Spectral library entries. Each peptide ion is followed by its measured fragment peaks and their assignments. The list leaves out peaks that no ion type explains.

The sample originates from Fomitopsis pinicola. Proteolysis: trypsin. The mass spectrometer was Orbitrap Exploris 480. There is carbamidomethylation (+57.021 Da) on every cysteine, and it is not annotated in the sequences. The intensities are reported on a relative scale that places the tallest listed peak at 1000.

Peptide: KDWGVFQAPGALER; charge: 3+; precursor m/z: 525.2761
[
mass:120.081 y:711 annotation:imm F
mass:175.119 y:353 annotation:y1
mass:215.140 y:172 annotation:int(LE-CO)
mass:226.119 y:160 annotation:b2-H2O
mass:243.133 y:111 annotation:int(LE)
mass:244.133 y:125 annotation:b2
mass:276.134 y:147 annotation:int(FQ)
mass:321.683 y:477 annotation:y6 2+
mass:545.308 y:368 annotation:y5
mass:586.299 y:308 annotation:b5
mass:642.357 y:1000 annotation:y6
mass:713.392 y:110 annotation:y7
mass:733.362 y:141 annotation:b6
]
Match confidence: almost certain, 99%

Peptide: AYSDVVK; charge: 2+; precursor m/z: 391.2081
[
mass:129.102 y:279 annotation:y1-H2O
mass:130.086 y:114 annotation:y1-NH3
mass:136.075 y:1000 annotation:imm Y
mass:147.112 y:288 annotation:y1
mass:207.113 y:726 annotation:a2
mass:235.106 y:113 annotation:b2
mass:246.181 y:169 annotation:y2
mass:302.134 y:304 annotation:int(SDV)
mass:345.250 y:75 annotation:y3
mass:547.307 y:466 annotation:y5
mass:710.374 y:139 annotation:y6
]
Match confidence: almost certain, 99%

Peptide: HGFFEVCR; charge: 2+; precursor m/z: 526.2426
[
mass:120.081 y:381 annotation:imm F
mass:167.094 y:225 annotation:a2
mass:175.119 y:796 annotation:y1
mass:195.088 y:490 annotation:b2
mass:318.124 y:136 annotation:y2-NH3
mass:434.221 y:156 annotation:y3
mass:517.246 y:174 annotation:prec-H2O 2+
mass:563.254 y:159 annotation:y4
mass:710.325 y:167 annotation:y5
mass:857.401 y:277 annotation:y6
mass:914.416 y:1000 annotation:y7
]
Match confidence: almost certain, 99%

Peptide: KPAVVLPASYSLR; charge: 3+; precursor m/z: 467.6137
[
mass:136.075 y:594 annotation:imm Y
mass:175.120 y:388 annotation:y1
mass:375.238 y:340 annotation:y3
mass:495.329 y:876 annotation:b5
mass:608.414 y:854 annotation:b6
mass:625.333 y:1000 annotation:y5
mass:696.371 y:788 annotation:y6
mass:793.432 y:946 annotation:y7
]
Match confidence: almost certain, 99%

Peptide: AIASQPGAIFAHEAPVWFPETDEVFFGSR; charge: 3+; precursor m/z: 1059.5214
[
mass:120.081 y:414 annotation:imm F
mass:157.134 y:437 annotation:a2
mass:159.092 y:366 annotation:imm W
mass:175.119 y:383 annotation:y1
mass:185.129 y:596 annotation:b2
mass:226.120 y:180 annotation:int(PGA)
mass:256.165 y:298 annotation:b3
mass:287.136 y:166 annotation:int(ASQ)
mass:319.174 y:143 annotation:y3
mass:343.196 y:156 annotation:b4
mass:613.307 y:130 annotation:y5
mass:642.306 y:198 annotation:y11 2+
mass:731.383 y:139 annotation:b15 2+
mass:841.424 y:318 annotation:y7
mass:1057.499 y:301 annotation:y9
mass:1283.590 y:1000 annotation:y11
mass:1353.670 y:402 annotation:y24 2+
mass:1430.656 y:306 annotation:y12
mass:1431.667 y:311 annotation:y12 M+1
mass:1812.863 y:332 annotation:y15
mass:1883.905 y:184 annotation:y16
]
Match confidence: almost certain, 99%